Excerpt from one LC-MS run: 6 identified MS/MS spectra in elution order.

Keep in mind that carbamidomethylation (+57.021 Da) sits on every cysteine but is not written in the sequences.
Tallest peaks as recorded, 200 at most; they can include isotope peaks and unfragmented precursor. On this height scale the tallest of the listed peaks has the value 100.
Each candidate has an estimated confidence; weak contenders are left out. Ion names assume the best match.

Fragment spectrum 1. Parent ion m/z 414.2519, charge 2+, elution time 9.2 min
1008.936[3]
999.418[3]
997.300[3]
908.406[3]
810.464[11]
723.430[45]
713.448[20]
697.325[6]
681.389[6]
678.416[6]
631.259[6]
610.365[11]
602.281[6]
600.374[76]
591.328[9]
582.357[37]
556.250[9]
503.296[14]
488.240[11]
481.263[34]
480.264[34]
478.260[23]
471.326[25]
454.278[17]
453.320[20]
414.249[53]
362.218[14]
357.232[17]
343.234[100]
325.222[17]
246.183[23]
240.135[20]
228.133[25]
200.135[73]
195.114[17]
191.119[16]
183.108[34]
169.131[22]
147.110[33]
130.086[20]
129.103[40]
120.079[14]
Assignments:
147.110	y1+ +K
246.183	y2+ +V
343.234	y3+ +P
471.326	y4+ +K
600.374	y5+ +E
713.448	y6+ +L
357.232	y6++
228.133	b2+ +NL
681.389	b6+
129.103	y1-H2O+
130.086	y1-NH3+
325.222	y3-H2O+
453.320	y4-H2O+
582.357	y5-H2O+
200.135	a2+
414.249	p++
Sequence: NLEKPVK
Estimated confidence: 0.99

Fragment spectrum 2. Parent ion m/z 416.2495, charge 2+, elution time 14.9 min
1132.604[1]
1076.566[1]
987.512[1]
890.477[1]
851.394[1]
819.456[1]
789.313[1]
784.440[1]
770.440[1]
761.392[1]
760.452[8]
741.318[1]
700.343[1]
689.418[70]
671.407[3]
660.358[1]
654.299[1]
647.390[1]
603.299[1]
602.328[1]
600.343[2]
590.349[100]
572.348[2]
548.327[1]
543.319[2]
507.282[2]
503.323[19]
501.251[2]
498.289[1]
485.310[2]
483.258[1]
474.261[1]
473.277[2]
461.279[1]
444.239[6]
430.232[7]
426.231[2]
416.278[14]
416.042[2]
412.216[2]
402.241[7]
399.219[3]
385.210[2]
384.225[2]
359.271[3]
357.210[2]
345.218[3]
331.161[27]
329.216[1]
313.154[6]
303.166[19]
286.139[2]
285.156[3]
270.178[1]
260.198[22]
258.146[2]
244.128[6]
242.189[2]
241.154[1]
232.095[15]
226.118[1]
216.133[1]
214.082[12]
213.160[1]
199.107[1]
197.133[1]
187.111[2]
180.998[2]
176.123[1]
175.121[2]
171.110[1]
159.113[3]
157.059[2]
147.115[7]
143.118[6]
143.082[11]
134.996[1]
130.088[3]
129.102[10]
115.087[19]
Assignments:
147.115	y1+ +K
260.198	y2+ +I
359.271	y3+ +V
503.323	y5+ +SG
590.349	y6+ +S
689.418	y7+ +V
345.218	y7++
760.452	y8+ +A
143.082	b2+ +AA
129.102	y1-H2O+
130.088	y1-NH3+
242.189	y2-H2O+
485.310	y5-H2O+
572.348	y6-H2O+
671.407	y7-H2O+
115.087	a2+
213.160	int VI
214.082	int SSG-H2O
226.118	int SGV-H2O
232.095	int SSG
244.128	int SGV
258.146	int AVS
331.161	int VSSG
Sequence: AAVSSGVIK
Estimated confidence: 0.99

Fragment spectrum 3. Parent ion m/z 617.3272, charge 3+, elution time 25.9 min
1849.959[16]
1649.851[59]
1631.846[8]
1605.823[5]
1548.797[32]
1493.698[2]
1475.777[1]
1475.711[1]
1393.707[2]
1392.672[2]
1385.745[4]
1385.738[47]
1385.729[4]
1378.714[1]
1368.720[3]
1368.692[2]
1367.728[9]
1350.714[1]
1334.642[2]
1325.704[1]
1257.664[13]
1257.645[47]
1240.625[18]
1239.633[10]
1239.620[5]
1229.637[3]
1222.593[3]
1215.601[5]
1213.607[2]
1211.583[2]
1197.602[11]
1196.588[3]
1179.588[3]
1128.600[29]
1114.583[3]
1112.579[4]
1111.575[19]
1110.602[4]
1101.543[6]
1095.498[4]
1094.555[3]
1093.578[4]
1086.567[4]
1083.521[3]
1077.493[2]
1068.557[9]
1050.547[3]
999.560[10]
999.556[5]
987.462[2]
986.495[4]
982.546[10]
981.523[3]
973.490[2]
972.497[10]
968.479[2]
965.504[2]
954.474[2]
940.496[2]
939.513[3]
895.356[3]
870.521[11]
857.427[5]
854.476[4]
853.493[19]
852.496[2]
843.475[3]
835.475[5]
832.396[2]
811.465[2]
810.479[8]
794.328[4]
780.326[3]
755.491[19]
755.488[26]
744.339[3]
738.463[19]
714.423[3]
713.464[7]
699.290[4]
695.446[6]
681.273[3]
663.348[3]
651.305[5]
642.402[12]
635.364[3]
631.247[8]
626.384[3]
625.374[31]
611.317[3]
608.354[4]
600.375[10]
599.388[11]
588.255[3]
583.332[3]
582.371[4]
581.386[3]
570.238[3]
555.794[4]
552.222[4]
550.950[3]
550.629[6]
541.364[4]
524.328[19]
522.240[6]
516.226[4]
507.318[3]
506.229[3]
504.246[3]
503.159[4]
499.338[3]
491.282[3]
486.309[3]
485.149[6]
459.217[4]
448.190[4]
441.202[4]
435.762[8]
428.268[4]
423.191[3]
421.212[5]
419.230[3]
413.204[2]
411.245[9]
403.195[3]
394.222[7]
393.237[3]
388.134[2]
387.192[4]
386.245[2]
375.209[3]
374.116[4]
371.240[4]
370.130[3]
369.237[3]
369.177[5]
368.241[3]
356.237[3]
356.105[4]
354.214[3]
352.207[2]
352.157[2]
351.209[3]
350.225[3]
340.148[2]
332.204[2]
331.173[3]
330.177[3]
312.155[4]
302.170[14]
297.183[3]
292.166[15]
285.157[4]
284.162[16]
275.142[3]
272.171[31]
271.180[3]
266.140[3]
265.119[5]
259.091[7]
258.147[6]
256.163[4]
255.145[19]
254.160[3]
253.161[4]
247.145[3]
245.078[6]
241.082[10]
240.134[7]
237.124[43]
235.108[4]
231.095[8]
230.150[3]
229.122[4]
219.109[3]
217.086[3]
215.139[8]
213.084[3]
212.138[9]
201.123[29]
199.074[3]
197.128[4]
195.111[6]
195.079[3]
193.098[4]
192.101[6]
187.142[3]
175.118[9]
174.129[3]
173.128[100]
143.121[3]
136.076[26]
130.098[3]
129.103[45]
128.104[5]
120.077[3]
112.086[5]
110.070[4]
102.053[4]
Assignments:
175.118	y1+ +R
272.171	y2+ +P
428.268	y3+ +R
541.364	y4+ +L
271.180	y4++
642.402	y5+ +T
755.488	y6+ +L
870.521	y7+ +D
435.762	y7++
999.560	y8+ +E
1128.600	y9+ +E
1257.645	y10+ +E
1385.738	y11+ +K
1548.797	y12+ +Y
1649.851	y13+ +T
201.123	b2+ +SI
302.170	b3+ +T
1095.498	b9+
254.160	y2-H2O+
255.145	y2-NH3+
411.245	y3-NH3+
524.328	y4-NH3+
625.374	y5-NH3+
738.463	y6-NH3+
369.237	y6-H2O++
852.496	y7-H2O+
853.493	y7-NH3+
982.546	y8-NH3+
491.282	y8-H2O++
1110.602	y9-H2O+
1111.575	y9-NH3+
555.794	y9-H2O++
1239.633	y10-H2O+
1240.625	y10-NH3+
1367.728	y11-H2O+
1368.692	y11-NH3+
1631.846	y13-H2O+
284.162	b3-H2O+
173.128	a2+
611.317	p-H2O+++
1849.959	p+
187.142	int IT-CO
197.128	int IT-H2O
215.139	int IT
230.150	int KE-CO
237.124	int TY-CO
240.134	int KE-H2O
241.082	int EE-H2O
245.078	int ED
258.147	int KE
259.091	int EE
265.119	int TY
292.166	int YK
371.240	int TLR
388.134	int EEE
503.159	int EEED
516.226	int KEEE
112.086	imm R-NH3
136.076	imm Y
1112.579	y9-NH3+ isotope
1368.720	y11-H2O+ isotope
Sequence: SITYKEEEDLTLRPR
Estimated confidence: 0.99

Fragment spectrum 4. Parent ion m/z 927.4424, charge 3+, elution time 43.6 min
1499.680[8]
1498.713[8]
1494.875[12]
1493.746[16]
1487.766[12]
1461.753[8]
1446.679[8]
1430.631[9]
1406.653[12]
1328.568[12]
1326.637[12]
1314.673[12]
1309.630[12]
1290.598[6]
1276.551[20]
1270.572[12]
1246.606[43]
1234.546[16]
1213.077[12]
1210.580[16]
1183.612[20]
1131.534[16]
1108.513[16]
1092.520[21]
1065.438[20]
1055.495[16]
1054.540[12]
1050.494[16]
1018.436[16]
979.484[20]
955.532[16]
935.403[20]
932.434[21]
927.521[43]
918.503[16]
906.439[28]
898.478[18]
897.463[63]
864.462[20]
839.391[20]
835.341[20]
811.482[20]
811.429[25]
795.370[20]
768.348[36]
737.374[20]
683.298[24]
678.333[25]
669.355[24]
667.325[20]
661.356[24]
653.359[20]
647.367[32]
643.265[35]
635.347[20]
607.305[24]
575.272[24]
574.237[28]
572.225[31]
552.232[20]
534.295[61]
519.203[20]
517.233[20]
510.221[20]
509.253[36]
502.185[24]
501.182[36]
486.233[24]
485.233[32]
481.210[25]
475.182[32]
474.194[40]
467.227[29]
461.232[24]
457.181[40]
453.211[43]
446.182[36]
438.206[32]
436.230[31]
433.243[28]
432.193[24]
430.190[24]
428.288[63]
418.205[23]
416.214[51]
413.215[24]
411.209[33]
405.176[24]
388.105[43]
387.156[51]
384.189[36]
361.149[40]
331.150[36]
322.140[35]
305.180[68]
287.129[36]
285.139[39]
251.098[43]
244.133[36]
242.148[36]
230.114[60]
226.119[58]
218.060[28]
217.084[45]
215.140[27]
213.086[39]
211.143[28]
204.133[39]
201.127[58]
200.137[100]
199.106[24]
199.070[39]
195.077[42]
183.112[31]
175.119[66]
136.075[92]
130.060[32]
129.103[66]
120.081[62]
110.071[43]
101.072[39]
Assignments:
204.133	y2+ +GK
305.180	y3+ +T
433.243	y4+ +Q
647.367	y6+ +LT
897.463	y8+ +SY
1246.606	y11+ +DYA
1487.766	y13+ +KI
1213.077	y21++
485.233	b4+
1065.438	b9+
129.103	y1-H2O+
416.214	y4-NH3+
467.227	b4-H2O+
200.137	a2+
322.140	int YAS
405.176	int QEF
101.072	imm Q
120.081	imm F
136.075	imm Y
Sequence: NLQEFSECGIDKIDYASYLTQTGK
Estimated confidence: 0.90

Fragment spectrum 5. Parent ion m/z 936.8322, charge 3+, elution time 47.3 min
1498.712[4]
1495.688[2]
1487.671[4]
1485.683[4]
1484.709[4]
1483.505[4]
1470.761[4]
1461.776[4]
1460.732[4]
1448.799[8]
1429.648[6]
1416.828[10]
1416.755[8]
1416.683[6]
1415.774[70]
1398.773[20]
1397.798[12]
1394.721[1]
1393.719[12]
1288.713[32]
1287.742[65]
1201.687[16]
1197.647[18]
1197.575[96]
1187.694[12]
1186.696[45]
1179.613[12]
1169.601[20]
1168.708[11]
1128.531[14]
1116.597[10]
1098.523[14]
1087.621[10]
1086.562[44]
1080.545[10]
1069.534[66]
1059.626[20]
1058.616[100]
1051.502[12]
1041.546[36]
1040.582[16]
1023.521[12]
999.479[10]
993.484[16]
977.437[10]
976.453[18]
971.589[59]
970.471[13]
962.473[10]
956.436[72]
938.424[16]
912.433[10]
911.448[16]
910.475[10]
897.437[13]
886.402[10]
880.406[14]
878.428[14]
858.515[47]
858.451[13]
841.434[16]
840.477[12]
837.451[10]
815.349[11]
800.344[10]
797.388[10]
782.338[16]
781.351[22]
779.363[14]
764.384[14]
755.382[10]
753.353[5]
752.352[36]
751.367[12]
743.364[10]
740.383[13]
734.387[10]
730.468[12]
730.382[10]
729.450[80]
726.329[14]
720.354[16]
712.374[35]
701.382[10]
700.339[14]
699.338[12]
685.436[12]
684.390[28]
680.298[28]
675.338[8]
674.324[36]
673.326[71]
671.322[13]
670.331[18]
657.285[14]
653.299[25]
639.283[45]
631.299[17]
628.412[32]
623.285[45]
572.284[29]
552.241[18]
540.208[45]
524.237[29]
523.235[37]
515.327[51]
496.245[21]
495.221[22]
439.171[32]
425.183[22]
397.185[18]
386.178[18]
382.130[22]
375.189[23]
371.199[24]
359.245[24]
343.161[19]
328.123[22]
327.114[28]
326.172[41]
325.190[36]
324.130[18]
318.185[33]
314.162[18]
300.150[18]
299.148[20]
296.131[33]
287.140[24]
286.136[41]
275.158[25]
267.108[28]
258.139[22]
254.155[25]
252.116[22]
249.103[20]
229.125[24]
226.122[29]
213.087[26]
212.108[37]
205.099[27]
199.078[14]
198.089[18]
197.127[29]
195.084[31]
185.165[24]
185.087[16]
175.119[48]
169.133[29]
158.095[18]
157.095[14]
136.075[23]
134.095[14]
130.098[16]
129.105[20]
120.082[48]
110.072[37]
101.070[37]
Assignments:
175.119	y1+ +R
359.245	y3+ +LA
515.327	y5+ +GV
628.412	y6+ +L
729.450	y7+ +T
858.515	y8+ +E
971.589	y9+ +L
1058.616	y10+ +S
1186.696	y11+ +Q
1287.742	y12+ +T
1415.774	y13+ +Q
205.099	b2+ +GF
318.185	b3+ +L
712.374	b7+
841.434	b8+ +E
956.436	b9+ +D
1069.534	b10+ +L
1197.575	b11+ +Q
1393.719	b13+ +PV
158.095	y1-NH3+
229.125	y2-NH3+
1397.798	y13-H2O+
1398.773	y13-NH3+
1051.502	b10-H2O+
1169.601	a11+
324.130	int GHE
495.221	int HEDL
101.070	imm Q
110.072	imm H
120.082	imm F
1059.626	y10+ isotope
1187.694	y11+ isotope
1394.721	b13+ isotope
Sequence: GFLVTGHEDLQPVQTQSLETLGVLAR
Estimated confidence: 0.99

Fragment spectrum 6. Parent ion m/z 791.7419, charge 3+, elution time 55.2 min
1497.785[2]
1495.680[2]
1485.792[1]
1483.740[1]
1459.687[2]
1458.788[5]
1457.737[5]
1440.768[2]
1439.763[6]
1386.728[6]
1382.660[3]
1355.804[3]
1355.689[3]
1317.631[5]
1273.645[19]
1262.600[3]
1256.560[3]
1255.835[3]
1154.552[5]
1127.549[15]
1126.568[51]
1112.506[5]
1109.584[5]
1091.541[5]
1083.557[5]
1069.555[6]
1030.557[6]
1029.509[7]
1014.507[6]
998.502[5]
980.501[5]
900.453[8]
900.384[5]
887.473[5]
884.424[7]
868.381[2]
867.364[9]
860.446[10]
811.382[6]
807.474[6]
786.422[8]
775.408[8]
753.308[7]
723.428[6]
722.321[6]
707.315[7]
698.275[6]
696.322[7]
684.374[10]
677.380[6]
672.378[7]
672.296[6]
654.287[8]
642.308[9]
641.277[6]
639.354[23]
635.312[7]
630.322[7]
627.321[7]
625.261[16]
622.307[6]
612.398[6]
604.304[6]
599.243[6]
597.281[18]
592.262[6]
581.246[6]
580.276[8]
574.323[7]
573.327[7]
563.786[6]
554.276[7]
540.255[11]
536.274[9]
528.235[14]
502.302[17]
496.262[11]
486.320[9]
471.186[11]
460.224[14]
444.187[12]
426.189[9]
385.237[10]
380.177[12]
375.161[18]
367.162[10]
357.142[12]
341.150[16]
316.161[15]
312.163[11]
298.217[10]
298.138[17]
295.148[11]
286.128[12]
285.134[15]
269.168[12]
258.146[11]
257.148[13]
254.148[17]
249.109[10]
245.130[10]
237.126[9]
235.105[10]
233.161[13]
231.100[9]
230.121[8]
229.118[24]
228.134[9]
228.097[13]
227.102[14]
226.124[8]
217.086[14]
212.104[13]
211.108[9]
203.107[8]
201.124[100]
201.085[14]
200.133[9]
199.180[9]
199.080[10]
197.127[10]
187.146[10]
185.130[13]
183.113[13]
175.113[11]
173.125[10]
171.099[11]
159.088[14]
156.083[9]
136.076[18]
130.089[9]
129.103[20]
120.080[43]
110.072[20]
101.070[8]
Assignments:
502.302	y4+
639.354	y5+ +H
786.422	y6+ +F
900.453	y7+ +N
1029.509	y8+ +E
1126.568	y9+ +P
563.786	y9++
1273.645	y10+ +F
1386.728	y11+ +L
1457.737	y12+ +A
229.118	b2+ +DL
129.103	y1-H2O+
1439.763	y12-H2O+
211.108	b2-H2O+
298.138	b3-H2O+
672.296	b7-H2O+
201.124	a2+
101.070	imm Q
110.072	imm H
120.080	imm F
230.121	b2+ isotope
1440.768	y12-H2O+ isotope
Sequence: DLSSAESILALFPENFHQNLK
Estimated confidence: 0.90

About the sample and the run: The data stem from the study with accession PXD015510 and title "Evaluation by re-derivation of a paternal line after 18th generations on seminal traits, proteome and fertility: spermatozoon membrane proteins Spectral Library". In terms of species, the sample is from Oryctolagus cuniculus cuniculus. Sample details: strain: paternal line R; material: spermatozoa. Protein cleavage by trypsin. The measurements were made on TripleTOF 5600.